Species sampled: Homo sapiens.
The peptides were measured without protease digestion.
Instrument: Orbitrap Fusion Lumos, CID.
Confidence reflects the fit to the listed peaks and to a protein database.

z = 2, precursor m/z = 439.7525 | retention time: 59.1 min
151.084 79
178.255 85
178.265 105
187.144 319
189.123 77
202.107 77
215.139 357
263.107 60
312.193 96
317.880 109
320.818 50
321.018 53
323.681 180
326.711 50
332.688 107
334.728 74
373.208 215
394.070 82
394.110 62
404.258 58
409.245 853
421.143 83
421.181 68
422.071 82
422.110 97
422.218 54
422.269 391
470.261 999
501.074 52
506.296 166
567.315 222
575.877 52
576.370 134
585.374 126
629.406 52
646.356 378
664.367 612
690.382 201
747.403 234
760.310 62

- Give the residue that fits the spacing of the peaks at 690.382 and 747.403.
  Observed difference: 57.021. Matching residue: glycine (G). Residue mass: 57.021.

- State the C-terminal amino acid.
  Leucine or isoleucine (L/I)

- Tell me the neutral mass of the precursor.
  Subtract 1.00728 from the m/z and multiply the result by 2: 877.490 Da.

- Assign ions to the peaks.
  y(2) 189.12
y(4) 373.21
y(5) 470.26
y(6) 567.32
y(7) 664.37
b(2) 215.14
b(3) 312.19
b(4) 409.25
b(5) 506.30
b(7) 690.38
b(8) 747.40
y(7)-H2O 646.36
a(2) 187.14

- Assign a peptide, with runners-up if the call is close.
  TLPPPPSGL - 99%

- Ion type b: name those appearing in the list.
  b2, b3, b4, b5, b7 and b8.